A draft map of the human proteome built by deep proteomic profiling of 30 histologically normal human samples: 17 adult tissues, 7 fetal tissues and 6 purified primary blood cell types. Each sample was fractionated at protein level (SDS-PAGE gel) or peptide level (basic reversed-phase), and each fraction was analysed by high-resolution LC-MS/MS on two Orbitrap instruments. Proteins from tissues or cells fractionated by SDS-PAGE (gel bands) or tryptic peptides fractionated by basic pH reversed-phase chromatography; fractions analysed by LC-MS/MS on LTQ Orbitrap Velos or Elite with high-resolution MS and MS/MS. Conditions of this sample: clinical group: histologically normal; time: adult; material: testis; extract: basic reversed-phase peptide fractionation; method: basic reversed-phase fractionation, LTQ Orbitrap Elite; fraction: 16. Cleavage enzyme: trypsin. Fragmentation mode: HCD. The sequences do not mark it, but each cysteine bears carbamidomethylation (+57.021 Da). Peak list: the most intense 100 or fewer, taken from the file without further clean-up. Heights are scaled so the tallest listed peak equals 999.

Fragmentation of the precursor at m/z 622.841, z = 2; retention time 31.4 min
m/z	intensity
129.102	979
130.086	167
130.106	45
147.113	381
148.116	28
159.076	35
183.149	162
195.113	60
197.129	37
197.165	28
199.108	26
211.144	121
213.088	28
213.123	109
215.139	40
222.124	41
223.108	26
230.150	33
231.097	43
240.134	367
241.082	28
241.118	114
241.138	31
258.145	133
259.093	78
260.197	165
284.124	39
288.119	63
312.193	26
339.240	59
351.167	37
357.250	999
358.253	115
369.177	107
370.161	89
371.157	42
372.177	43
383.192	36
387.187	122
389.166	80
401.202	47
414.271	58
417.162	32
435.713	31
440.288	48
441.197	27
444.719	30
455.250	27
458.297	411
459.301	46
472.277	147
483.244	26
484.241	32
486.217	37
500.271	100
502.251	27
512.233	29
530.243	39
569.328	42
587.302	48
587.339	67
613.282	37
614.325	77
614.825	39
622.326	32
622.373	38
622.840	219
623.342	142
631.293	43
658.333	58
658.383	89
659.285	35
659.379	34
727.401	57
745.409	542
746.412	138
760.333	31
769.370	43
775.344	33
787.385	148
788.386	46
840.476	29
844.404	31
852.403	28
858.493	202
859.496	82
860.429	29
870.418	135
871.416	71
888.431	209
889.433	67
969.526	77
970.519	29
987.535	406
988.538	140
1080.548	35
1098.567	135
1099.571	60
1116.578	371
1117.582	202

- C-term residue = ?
  Lysine, symbol K.

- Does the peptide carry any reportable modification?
  No reportable modification.

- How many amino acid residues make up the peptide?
  Peptide length = 11 residues.

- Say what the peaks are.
  * 147.11 = y1
* 260.20 = y2
* 357.25 = y3
* 458.30 = y4
* 587.34 = y5
* 658.38 = y6
* 745.41 = y7
* 858.49 = y8
* 987.54 = y9
* 1116.58 = y10
* 258.15 = b2
* 387.19 = b3
* 500.27 = b4
* 587.30 = b5
* 787.39 = b7
* 888.43 = b8
* 444.72 = b8++
* 1098.57 = b10
* 129.10 = y1-H2O
* 130.09 = y1-NH3
* 339.24 = y3-H2O
* 440.29 = y4-H2O
* 569.33 = y5-H2O
* 727.40 = y7-H2O
* 840.48 = y8-H2O
* 969.53 = y9-H2O
* 240.13 = b2-H2O
* 241.12 = b2-NH3
* 369.18 = b3-H2O
* 370.16 = b3-NH3
* 483.24 = b4-NH3
* 769.37 = b7-H2O
* 870.42 = b8-H2O
* 435.71 = b8-H2O++
* 484.24 = b9-H2O++
* 1080.55 = b10-H2O
* 230.15 = a2
* 472.28 = a4
* 614.33 = p-NH3++
* 622.84 = p++
* 159.08 = SA internal
* 183.15 = PL-CO internal
* 199.11 = TP internal
* 211.14 = PL internal
* 213.09 = ET-H2O internal
* 231.10 = ET internal
* 241.08 = EE-H2O internal
* 259.09 = EE internal
* 288.12 = SAE internal
* 312.19 = TPL internal
* 372.18 = EEI internal
* 389.17 = SAET internal
* 401.20 = EISA internal
* 130.11 = y1-H2O isotope
* 148.12 = y1 isotope
* 241.14 = b2-H2O isotope
* 358.25 = y3 isotope
* 459.30 = y4 isotope
* 614.83 = p-NH3++ isotope
* 623.34 = p++ isotope
* 746.41 = y7 isotope
* 788.39 = b7 isotope
* 859.50 = y8 isotope
* 871.42 = b8-H2O isotope
* 889.43 = b8 isotope
* 988.54 = y9 isotope
* 1099.57 = b10 isotope
* 1117.58 = y10 isotope

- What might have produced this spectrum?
  KEEISAETPLK
Estimated confidence: very high

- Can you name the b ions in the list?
  b2, b3, b4, b5, b7, b8 and b10.